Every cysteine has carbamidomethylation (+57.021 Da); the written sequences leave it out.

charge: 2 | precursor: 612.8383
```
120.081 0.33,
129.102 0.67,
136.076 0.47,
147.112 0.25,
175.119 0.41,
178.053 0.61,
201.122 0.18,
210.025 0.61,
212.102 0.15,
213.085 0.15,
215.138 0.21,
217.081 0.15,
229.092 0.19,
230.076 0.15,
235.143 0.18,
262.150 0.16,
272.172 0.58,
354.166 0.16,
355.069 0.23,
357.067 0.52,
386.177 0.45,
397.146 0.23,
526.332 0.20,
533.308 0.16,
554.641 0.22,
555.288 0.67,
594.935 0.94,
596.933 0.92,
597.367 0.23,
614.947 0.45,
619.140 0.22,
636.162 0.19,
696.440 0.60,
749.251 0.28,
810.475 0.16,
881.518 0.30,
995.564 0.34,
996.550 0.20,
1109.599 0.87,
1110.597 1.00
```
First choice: KIGQVAVGGAGGNP
Confidence: almost certain, 99%
PTMs: none
Formula: C52H89N17O17
Calculated mass: 1223.6622 Da
Precursor mass error: -0.2 ppm
Matched intensity: 27%
Observed mass: 1223.662 Da
Residues the ladder does not order: K1-V5
Fragment ions:
* 212.102 = y2-H2O
* 213.085 = y2-NH3
* 526.332 = b5
* 597.367 = b6
* 696.440 = b7
* 810.475 = b9
* 881.518 = b10
* 995.564 = b12
* 1109.599 = b13
* 1110.597 = b13 M+1

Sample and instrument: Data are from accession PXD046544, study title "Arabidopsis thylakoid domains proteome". Source organism: Arabidopsis thaliana. Sample details: strain: Col-0; genotype: wild type; material: thylakoid stroma lamellae fraction. Protease: trypsin. The fragmentation method was HCD, and the measurements were made on Q Exactive.